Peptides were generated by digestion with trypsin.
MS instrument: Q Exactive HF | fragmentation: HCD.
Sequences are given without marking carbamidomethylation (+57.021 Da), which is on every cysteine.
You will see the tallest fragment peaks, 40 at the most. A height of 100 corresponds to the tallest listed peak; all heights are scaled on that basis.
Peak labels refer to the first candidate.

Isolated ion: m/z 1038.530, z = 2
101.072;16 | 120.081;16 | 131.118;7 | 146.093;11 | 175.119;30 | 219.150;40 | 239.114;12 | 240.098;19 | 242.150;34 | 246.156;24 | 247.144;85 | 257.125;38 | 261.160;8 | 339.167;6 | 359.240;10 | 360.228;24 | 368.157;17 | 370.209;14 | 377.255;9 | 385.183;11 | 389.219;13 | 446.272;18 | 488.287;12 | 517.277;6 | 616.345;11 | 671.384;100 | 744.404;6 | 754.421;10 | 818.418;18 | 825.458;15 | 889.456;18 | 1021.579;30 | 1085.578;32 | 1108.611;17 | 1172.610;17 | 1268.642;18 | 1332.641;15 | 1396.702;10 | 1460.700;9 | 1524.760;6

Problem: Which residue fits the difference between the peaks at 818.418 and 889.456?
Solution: A residue mass of 71.037, that of alanine (A), matches the observed gap of 71.038.

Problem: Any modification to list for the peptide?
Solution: Yes. On the peptide: oxidation on M12.

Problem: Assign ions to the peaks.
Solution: 175.12: y1, 246.16: y2, 359.24: y3, 446.27: y4, 671.38: y6, 818.42: y7, 889.46: y8, 1085.58: y10, 1172.61: y11, 1332.64: y12, 1460.70: y13, 247.14: b2, 360.23: b3, 488.29: b4, 616.35: b5, 744.40: b6, 754.42: y7-CH4SO, 825.46: y8-CH4SO, 1021.58: y10-CH4SO, 1108.61: y11-CH4SO, 1268.64: y12-CH4SO, 1396.70: y13-CH4SO, 1524.76: y14-CH4SO, 219.15: a2, 242.15: int(LQ), 257.13: int(QQ), 261.16: int(FL), 370.21: int(LQQ), 385.18: int(QQQ), 389.22: int(FLQ), 517.28: int(FLQQ), 101.07: immonium Q, 120.08: immonium F

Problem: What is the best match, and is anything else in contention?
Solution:
- VFLQQQCSPVAM[Oxidation]PQSLAR [confident, 99%]

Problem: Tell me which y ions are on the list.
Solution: y1, y2, y3, y4, y6, y7, y8, y10, y11, y12 and y13.